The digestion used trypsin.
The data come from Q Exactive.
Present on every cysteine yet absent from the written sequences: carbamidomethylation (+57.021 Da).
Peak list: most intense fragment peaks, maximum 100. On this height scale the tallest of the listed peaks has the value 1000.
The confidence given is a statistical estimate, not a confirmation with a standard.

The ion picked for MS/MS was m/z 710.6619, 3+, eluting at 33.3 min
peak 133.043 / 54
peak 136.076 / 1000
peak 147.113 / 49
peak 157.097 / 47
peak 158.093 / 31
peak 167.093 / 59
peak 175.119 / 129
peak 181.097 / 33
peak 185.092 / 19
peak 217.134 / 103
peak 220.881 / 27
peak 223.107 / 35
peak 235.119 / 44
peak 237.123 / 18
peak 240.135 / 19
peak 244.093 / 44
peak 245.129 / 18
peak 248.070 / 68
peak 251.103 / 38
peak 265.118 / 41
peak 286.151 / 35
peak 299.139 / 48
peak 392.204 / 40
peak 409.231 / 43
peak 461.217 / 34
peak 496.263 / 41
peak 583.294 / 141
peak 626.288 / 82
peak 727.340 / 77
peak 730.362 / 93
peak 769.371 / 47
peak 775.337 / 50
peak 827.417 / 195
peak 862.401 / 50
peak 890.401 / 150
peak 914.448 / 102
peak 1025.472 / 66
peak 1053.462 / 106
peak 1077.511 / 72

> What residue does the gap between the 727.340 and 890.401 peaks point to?
The residue mass of tyrosine (Y) is 163.063, which matches the gap of 163.061.

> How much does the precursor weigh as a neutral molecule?
Mass (neutral) 2128.964 Da, computed as (m/z − 1.00728) × 3.

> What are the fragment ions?
y1 +R (175.12); y3 +PH (409.23); y4 +S (496.26); y5 +S (583.29); y6 +F (730.36); y7 +P (827.42); y8 +S (914.45); y9 +Y (1077.51); b2 +RE (286.15); b5 +PQD (626.29); b6 +T (727.34); b7 +Y (890.40); b8 +Y (1053.46); y1-NH3 (158.09); y3-NH3 (392.20); a7 (862.40); a8 (1025.47); SP-CO internal (157.10); SP internal (185.09); PF-CO internal (217.13); YS-CO internal (223.11); PH internal (235.12); TY-CO internal (237.12); QD internal (244.09); PF internal (245.13); YS internal (251.10); TY internal (265.12); imm(Y) (136.08)

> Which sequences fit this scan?
REPQDTYYYSPFSSPHR - near certain